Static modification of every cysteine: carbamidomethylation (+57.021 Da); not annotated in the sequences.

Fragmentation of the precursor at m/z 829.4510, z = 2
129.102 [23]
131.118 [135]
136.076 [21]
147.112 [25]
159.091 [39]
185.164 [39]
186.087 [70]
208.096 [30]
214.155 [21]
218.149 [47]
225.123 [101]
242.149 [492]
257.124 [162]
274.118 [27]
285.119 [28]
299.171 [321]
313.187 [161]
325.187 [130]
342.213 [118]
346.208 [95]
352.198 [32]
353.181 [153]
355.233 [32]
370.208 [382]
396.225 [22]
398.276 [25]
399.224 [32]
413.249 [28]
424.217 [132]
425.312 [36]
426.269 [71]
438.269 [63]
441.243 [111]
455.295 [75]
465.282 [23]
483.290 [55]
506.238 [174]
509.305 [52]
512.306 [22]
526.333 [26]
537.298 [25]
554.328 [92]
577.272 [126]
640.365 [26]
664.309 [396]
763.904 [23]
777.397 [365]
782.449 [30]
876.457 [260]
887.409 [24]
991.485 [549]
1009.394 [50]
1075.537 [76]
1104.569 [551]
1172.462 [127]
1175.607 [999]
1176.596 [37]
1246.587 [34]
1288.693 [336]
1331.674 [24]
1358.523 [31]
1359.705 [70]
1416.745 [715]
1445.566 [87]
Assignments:
y1 +K 147.112
y2 +A 218.149
y4 +GA 346.208
y5 +C 506.238
y6 +A 577.272
y7 +S 664.309
y8 +L 777.397
y9 +V 876.457
y10 +D 991.485
y11 +L 1104.569
y12 +A 1175.607
y13 +I 1288.693
y15 +GA 1416.745
b2 +IQ 242.149
b3 +G 299.171
b4 +A 370.208
b5 +I 483.290
b6 +A 554.328
y1-H2O 129.102
y16-H2O++ 763.904
b2-NH3 225.123
b4-H2O 352.198
b4-NH3 353.181
b5-H2O 465.282
b6-NH3 537.298
a2 214.155
a4 342.213
a5 455.295
a6 526.333
internal QG 186.087
internal QGA 257.124
internal GAIA 313.187
internal ALDV 399.224
Plausible peptides:
#1 IQGAIALDVLSACGAAK | 0.99
PTMs: only the fixed ones | Molecular formula: C71H124N20O23S | Calculated monoisotopic mass: 1656.8869 Da | Mass error: +0.3 ppm | Bond coverage: 14 of 16 | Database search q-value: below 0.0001 | Precursor neutral mass: 1656.887 Da | Residues whose order the peaks leave open: I1-Q2, G14-A15

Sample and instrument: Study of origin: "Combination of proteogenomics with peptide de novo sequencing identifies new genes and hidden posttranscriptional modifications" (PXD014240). Material from Sordaria macrospora was analysed. Experimental condition: strain: R19027 (wild type); genotype: wild type; genome: PRJNA391581; material: mycelium; time: 7 days; medium: BMM liquid medium; method: trypsin digestion, pH 8. The enzyme used for digestion was trypsin.